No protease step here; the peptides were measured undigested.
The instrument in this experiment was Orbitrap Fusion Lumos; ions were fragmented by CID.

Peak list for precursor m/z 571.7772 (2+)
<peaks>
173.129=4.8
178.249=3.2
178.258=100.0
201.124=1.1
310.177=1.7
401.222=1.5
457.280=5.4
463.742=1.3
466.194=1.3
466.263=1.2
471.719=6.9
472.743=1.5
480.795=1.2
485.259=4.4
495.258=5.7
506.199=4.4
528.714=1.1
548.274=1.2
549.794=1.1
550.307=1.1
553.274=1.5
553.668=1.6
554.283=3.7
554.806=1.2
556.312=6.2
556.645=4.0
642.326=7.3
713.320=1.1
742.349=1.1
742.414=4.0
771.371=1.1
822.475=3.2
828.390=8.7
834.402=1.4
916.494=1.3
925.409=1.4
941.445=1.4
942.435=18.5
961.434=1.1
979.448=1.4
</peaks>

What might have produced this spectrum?
1. SLNGEFGYQK (prob. 99%)

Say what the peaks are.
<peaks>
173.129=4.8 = a2
178.249=3.2 = ?
178.258=100.0 = ?
201.124=1.1 = b2
310.177=1.7 = ?
401.222=1.5 = ?
457.280=5.4 = ?
463.742=1.3 = ?
466.194=1.3 = ?
466.263=1.2 = ?
471.719=6.9 = y8++
472.743=1.5 = ?
480.795=1.2 = ?
485.259=4.4 = ?
495.258=5.7 = y4
506.199=4.4 = ?
528.714=1.1 = ?
548.274=1.2 = ?
549.794=1.1 = ?
550.307=1.1 = ?
553.274=1.5 = ?
553.668=1.6 = ?
554.283=3.7 = ?
554.806=1.2 = ?
556.312=6.2 = ?
556.645=4.0 = ?
642.326=7.3 = y5
713.320=1.1 = ?
742.349=1.1 = ?
742.414=4.0 = ?
771.371=1.1 = y6
822.475=3.2 = ?
828.390=8.7 = y7
834.402=1.4 = ?
916.494=1.3 = ?
925.409=1.4 = y8-NH3
941.445=1.4 = ?
942.435=18.5 = y8
961.434=1.1 = ?
979.448=1.4 = ?
</peaks>

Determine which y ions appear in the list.
y4, y5, y6, y7 and y8.

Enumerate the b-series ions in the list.
b2.